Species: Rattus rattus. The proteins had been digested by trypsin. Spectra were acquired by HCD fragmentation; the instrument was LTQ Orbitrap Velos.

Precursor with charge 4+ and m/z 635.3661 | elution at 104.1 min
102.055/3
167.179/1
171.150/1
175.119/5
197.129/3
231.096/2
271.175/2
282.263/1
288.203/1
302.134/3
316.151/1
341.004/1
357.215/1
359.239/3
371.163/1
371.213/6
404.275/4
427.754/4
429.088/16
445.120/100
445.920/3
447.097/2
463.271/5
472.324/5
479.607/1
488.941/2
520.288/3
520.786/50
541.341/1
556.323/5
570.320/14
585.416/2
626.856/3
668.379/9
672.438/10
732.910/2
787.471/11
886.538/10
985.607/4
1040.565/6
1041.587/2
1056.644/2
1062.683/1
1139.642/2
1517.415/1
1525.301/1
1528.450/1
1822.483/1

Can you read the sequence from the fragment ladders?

Neutral precursor mass: 2537.435 Da, from m/z 635.3661 at charge 4+.

Start at 19.018 (water plus a proton) and follow the y series from the C-terminus:
y1 175.119: +156.101 = R
y2 288.203: +113.084 = L/I
y3 359.239: +71.036 = A
y4 472.324: +113.085 = L/I
y5 585.416: +113.092 = L/I
y6 672.438: +87.022 = S
y7 787.471: +115.033 = D
y8 886.538: +99.067 = V
y9 985.607: +99.069 = V
y10 1056.644: +71.037 = A
MH+ minus the last y ion: 1481.80 = an open gap

b ions: N-terminus first, starting mass one proton (1.007):
b1 404.275: +403.268 = V with the terminal +304.21
b2 541.341: +137.066 = H
b? 1040.565: +499.224 = an open gap
b? 1139.642: +99.077 = V

Given the precursor mass, the b ion at 1139.642 and the y ion at 1056.644 break bonds that are 343.16 apart: an open gap

Result: (itraq8)-VH<gap 499.224>V<gap 343.16>AVVDSLLALR, incomplete where a mass is shown. Each L may be isoleucine.

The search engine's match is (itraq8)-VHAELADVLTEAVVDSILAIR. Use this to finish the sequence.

499.224 Da is AELAD, whose residues add up to 499.228.
343.16 Da is LTE, whose residues add up to 343.174.
Peptide mass: 2537.437 Da (calculated).

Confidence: 99%
Peak labels: imm. E 102.055, y1 175.119, TE internal 231.096, b2^2+ 271.175, y2 288.203, TEA internal 302.134, DSI internal 316.151, y3 359.239, b4^2+ 371.213, b1 404.275, b5^2+ 427.754, b6^2+ 463.271, y4 472.324, b7^2+ 520.786, b2 541.341, b8^2+ 570.320, y5 585.416, b9^2+ 626.856, b10-H2O^2+ 668.379, y6 672.438, b11-H2O^2+ 732.910, y7 787.471, y8 886.538, y9 985.607, b7 1040.565, y10 1056.644, b8 1139.642